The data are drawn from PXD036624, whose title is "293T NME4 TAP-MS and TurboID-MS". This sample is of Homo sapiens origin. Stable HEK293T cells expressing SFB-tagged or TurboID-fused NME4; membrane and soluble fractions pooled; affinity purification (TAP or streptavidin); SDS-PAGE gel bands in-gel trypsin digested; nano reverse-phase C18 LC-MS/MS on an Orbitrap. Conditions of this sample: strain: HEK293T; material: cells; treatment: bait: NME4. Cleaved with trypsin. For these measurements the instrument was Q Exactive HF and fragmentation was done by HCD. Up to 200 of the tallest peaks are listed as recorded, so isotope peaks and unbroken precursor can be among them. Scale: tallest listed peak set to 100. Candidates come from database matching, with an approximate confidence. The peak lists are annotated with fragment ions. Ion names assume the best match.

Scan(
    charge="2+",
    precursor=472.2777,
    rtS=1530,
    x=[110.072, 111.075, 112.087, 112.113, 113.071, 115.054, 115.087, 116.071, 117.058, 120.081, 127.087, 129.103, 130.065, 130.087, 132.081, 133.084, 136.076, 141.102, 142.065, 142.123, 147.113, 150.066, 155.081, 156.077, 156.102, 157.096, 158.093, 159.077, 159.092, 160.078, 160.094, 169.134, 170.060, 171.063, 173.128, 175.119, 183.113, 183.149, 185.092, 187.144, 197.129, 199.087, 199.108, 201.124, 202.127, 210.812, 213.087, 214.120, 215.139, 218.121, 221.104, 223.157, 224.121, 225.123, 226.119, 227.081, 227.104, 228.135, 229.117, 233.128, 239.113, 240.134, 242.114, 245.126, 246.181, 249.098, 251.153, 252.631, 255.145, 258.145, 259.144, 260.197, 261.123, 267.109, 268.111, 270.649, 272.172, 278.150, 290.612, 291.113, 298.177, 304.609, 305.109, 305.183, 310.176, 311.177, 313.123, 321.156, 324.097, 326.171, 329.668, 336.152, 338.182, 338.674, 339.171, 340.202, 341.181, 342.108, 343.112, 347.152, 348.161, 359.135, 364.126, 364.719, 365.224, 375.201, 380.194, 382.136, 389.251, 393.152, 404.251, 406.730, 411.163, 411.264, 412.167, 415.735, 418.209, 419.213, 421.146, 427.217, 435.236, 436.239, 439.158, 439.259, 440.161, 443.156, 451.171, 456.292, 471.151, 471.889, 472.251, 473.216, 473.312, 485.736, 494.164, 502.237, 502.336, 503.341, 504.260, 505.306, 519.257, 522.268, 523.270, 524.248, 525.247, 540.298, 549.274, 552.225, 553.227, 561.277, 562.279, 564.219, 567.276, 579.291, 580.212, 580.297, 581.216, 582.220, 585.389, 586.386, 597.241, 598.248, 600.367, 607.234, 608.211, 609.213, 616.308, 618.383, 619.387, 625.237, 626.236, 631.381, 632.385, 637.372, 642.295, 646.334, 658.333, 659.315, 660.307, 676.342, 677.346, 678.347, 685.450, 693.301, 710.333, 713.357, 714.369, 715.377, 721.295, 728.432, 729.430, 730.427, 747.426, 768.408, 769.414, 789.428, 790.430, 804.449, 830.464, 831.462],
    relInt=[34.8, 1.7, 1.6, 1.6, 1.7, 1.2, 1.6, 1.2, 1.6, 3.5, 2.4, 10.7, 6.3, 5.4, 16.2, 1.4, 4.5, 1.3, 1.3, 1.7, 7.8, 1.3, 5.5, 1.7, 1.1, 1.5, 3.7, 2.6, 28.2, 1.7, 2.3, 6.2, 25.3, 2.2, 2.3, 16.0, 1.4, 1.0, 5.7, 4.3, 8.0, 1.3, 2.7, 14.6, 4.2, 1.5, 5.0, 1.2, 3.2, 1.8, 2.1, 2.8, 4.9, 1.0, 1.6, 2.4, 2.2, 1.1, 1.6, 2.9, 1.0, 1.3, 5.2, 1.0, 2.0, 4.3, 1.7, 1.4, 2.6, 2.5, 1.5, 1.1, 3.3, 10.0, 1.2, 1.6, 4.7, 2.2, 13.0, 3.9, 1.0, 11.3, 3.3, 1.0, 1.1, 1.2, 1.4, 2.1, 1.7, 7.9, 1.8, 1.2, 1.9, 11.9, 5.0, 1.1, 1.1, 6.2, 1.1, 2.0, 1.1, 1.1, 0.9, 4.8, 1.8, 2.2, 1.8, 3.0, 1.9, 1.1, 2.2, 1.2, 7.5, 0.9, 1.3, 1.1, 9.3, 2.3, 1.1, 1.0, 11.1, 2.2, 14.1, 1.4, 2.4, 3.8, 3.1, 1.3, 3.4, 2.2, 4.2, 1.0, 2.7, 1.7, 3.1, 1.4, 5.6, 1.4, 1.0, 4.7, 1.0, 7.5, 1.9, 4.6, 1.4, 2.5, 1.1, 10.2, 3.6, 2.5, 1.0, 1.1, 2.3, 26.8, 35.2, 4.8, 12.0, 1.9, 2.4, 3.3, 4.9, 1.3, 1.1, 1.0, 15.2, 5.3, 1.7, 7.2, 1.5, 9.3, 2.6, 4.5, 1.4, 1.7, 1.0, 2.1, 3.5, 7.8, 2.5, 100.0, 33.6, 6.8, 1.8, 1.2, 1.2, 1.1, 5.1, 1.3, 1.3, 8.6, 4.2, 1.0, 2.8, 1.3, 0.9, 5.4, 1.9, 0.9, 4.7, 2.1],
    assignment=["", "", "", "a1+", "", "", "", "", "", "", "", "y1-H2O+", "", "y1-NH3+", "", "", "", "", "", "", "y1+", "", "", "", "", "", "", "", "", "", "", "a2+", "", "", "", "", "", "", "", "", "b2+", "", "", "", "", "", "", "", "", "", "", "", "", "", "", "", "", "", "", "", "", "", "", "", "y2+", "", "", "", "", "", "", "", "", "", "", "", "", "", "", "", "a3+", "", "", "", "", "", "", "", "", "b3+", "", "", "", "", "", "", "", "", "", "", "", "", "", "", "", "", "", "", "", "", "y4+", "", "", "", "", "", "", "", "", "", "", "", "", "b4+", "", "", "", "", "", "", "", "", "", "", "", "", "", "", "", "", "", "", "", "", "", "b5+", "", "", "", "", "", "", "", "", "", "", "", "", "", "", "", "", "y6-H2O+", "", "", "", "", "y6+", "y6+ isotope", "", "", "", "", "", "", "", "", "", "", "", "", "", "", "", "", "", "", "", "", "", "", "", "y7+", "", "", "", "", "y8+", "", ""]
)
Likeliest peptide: [Delta:H(2)C(2)]-LGELTGTVK, probability 0.30